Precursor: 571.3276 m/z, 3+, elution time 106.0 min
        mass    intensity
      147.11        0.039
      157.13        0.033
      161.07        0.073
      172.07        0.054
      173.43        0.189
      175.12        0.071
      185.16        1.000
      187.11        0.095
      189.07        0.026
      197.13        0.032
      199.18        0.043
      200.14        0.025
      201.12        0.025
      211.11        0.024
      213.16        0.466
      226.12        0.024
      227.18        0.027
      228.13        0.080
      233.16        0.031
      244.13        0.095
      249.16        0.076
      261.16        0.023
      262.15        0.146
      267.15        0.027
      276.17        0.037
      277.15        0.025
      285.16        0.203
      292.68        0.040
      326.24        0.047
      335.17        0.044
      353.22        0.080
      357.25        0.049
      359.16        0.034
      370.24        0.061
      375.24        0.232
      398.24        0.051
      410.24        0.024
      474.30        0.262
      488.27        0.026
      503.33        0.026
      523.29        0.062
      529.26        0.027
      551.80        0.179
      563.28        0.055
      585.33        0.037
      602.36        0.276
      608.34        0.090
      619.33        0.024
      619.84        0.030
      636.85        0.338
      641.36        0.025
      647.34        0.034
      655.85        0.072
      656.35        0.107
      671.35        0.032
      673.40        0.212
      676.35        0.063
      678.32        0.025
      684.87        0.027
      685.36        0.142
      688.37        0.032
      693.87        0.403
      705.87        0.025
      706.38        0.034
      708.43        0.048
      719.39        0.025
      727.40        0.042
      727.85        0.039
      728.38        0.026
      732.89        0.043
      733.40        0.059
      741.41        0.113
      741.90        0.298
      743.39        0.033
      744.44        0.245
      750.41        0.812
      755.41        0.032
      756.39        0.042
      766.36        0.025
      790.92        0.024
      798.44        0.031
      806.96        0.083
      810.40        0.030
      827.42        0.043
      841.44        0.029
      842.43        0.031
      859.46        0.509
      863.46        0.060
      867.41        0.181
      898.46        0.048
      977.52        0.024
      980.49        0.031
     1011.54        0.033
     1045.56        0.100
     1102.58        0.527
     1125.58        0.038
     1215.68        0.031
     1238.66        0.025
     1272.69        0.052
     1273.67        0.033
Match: VILNGLGK(cm)DAAQVISR, medium
Observed mass: 1710.961 Da
Ions assigned: a2 (185.16), y14^2 (750.41), y10 (1102.58), y8 (859.46), b2 (213.16), y13^2 (693.87), y12^2 (636.85), y14-17^2 (741.90), y5 (602.36), y4 (474.30), y7 (744.44), y3 (375.24), y6 (673.40), internal LNG (285.16), y10^2 (551.80), y2 (262.15), y13-17^2 (685.36), y14-18^2 (741.41), y9 (1045.56), internal GK(cm) (244.13), y11^2 (608.34), y15^2 (806.96), internal LN (228.13), y1 (175.12), y9^2 (523.29), internal NG (172.07), y12 (1272.69), internal ILNG (398.24), b3 (326.24), internal IL-28 (199.18), y7-17 (727.40), y5-18^2 (292.68), y5-17 (585.33), internal GK(cm)D (359.16), y15-17^2 (798.44), y11 (1215.68), y8-17 (842.43), b12^2 (619.84), y13-18^2 (684.87), internal IL (227.18), internal LN-28 (200.14), internal IS (201.12), b12 (1238.66)

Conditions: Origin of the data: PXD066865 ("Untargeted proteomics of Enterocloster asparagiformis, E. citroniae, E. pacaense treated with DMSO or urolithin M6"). Sample details: material: cell lysate; treatment: vehicle (DMSO); time: 4 h. Peptides were generated by digestion with trypsin. The peptides were measured on Orbitrap Fusion.